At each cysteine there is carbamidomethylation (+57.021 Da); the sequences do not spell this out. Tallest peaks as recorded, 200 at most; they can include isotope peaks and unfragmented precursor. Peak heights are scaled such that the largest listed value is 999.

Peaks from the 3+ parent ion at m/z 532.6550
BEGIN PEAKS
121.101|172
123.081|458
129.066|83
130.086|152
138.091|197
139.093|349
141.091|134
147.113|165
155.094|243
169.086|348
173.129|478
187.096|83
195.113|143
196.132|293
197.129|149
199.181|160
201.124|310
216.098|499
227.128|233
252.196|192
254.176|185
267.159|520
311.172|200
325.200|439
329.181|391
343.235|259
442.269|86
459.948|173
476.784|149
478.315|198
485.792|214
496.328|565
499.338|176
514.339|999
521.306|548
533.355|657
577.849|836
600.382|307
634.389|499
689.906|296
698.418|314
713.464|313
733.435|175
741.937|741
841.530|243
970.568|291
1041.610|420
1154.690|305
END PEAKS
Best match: LSQILAEQLTRPVK
Reliability: 0.99
PTMs: none
Precursor mass error: +1.6 ppm
Matched intensity: 56%
Interpreted peaks:
130.086  y1-NH3
147.113  y1
173.129  a2
197.129  PV internal
201.124  b2
216.098  SQ internal
311.172  b3-H2O
329.181  b3
343.235  y3
442.269  b4
476.784  y8-H2O++
485.792  y8++
499.338  y4
521.306  y9++
577.849  y10++
600.382  y5
634.389  y11++
689.906  y12-NH3++
698.418  y12++
713.464  y6
733.435  y13-NH3++
741.937  y13++
841.530  y7
970.568  y8
1041.610  y9
1154.690  y10

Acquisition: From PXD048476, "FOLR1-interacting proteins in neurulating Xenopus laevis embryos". The sample derives from Xenopus laevis. The protease here was trypsin. For these measurements the instrument was Q Exactive.